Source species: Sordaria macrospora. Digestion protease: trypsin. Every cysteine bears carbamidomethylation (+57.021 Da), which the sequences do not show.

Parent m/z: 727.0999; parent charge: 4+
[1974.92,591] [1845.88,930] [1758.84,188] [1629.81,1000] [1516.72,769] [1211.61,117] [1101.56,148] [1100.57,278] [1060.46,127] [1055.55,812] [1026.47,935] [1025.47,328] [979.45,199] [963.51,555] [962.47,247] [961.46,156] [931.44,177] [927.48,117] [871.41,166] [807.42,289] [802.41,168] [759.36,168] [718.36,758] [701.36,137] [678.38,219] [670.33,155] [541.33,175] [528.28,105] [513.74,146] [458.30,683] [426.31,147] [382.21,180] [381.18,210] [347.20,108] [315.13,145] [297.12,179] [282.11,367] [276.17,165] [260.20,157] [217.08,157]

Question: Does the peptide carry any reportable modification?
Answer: No modifications to list.

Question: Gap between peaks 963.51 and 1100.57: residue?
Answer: The residue mass of histidine (H) is 137.06, which matches the gap of 137.06.

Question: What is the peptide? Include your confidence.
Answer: LAKIDCTEESELCQQHGVEGYPTLK
Probability: 99%

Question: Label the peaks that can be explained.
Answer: y2 = 260.20, y4 = 458.30, y6 = 678.38, y7 = 807.42, y9 = 963.51, y10 = 1100.57, y13 = 1516.72, y14 = 1629.81, y15 = 1758.84, y16 = 1845.88, y17 = 1974.92, b4 = 426.31, b5 = 541.33, b6 = 701.36, b7 = 802.41, b8 = 931.44, y11-NH3 = 1211.61, y12-NH3²⁺ = 670.33, y15-NH3²⁺ = 871.41, y17-NH3²⁺ = 979.45, int. ES = 217.08

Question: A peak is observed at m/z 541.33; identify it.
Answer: Ion b5 is the peak at m/z 541.33: the first 5 residues (LAKID), charge 1+.

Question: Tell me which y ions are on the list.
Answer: y2, y4, y6, y7, y9, y10, y13, y14, y15, y16 and y17.